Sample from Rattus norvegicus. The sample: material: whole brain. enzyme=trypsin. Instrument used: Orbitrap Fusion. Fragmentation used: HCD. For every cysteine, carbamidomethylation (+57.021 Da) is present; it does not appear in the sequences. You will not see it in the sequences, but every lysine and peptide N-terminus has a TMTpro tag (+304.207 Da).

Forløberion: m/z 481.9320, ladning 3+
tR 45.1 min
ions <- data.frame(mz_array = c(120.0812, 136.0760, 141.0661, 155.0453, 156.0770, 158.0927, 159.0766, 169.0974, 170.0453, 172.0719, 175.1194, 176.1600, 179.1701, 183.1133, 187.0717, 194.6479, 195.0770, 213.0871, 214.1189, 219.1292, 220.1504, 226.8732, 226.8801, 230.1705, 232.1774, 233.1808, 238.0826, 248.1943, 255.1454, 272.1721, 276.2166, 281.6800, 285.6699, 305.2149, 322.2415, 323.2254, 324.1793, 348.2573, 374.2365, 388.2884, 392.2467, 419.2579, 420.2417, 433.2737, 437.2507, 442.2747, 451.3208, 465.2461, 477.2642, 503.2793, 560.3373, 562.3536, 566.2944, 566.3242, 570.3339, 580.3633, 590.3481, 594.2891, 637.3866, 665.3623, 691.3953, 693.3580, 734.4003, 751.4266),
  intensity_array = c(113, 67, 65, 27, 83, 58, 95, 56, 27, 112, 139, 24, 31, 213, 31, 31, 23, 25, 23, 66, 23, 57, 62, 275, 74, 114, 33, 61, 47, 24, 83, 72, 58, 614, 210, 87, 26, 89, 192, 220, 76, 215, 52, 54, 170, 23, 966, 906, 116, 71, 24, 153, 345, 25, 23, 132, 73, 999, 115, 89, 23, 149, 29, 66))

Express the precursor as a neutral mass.
With 1.00728 as the proton mass, (m/z − 1.00728) × 3 = 1442.774 Da.

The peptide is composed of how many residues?
Residue count: 7.

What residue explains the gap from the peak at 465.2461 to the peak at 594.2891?
Between the peaks lies a gap of 129.0430, matching glutamate (E), for which the residue mass is 129.0426.

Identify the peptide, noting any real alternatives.
CEVNGEK (prob. 99%)

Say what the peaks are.
451.3208: y1+
580.3633: y2+
637.3866: y3+
751.4266: y4+
465.2461: b1+
594.2891: b2+
693.3580: b3+
562.3536: y2-H2O+
281.6800: y2-H2O++
734.4003: y4-NH3+
437.2507: a1+
566.2944: a2+
665.3623: a3+
159.0766: int(GE-CO)
172.0719: int(NG)
187.0717: int(GE)
214.1189: int(VN)
305.2149: cleaved tag